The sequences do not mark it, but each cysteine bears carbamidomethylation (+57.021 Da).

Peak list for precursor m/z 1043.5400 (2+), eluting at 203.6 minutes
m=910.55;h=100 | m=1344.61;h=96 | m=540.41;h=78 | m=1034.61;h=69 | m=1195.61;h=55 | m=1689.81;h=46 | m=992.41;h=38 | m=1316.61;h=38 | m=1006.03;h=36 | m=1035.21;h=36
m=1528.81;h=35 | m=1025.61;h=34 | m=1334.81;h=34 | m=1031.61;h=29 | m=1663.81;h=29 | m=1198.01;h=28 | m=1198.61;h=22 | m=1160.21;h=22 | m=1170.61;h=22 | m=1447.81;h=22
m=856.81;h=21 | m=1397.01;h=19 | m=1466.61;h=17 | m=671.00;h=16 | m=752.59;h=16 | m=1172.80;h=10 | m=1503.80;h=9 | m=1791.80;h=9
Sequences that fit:
- ASIYNATGIDAVSALVDFMK - good
Formula: C93H148N22O30S; Monoisotopic mass: 2085.0452 Da; Precursor mass error: +9.7 ppm; Bonds covered: 6 of 19; Residues whose order the peaks leave open: A1-A6, T7-I9, D10-V12, S13-A14, D17-K20
Annotated peaks: 540.41 -> y4+, 752.59 -> y6+, 910.55 -> y8+, 1195.61 -> y11+, 1466.61 -> y14+, 1334.81 -> b14+, 1447.81 -> b15+, 1316.61 -> b14-H2O+, 1528.81 -> b16-H2O+, 1791.80 -> b18-NH3+, 1034.61 -> p-H2O++

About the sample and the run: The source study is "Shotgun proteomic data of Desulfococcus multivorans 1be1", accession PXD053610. Species: Desulfococcus multivorans DSM 2059. Proteins were subjected to digestion with trypsin. Instrument | Bruker Daltonics amaZon series. MS2 resolution: low (0.5 m/z tolerance).